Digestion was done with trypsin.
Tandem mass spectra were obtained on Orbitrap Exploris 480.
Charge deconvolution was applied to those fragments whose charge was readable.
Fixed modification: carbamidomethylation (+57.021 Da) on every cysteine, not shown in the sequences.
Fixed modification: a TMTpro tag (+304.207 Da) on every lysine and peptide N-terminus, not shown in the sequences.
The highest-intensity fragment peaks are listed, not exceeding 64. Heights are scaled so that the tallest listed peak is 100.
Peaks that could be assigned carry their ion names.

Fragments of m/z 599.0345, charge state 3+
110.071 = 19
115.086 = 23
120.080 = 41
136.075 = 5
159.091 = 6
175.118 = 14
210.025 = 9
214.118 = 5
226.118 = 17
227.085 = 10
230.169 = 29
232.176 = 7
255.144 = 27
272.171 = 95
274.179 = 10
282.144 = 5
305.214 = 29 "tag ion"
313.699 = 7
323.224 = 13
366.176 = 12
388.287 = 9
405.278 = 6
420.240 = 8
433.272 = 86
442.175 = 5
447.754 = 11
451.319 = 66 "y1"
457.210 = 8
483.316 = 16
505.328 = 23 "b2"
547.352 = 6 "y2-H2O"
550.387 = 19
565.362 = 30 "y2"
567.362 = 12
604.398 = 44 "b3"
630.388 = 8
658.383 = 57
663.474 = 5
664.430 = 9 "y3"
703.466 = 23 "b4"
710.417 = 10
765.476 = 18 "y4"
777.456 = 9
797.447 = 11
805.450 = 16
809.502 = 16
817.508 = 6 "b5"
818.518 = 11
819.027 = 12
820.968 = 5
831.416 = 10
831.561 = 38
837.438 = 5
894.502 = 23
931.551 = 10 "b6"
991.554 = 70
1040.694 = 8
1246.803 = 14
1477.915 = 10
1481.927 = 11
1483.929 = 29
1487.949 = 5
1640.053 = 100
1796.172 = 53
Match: TVVVNNVTVNK (99%)
Modifications: only the fixed ones
Calculated monoisotopic mass: 1794.0860 Da
Error: -2.4 ppm
Intensity explained: 20%
Bonds covered: 9 of 10
Precursor neutral mass: 1794.082 Da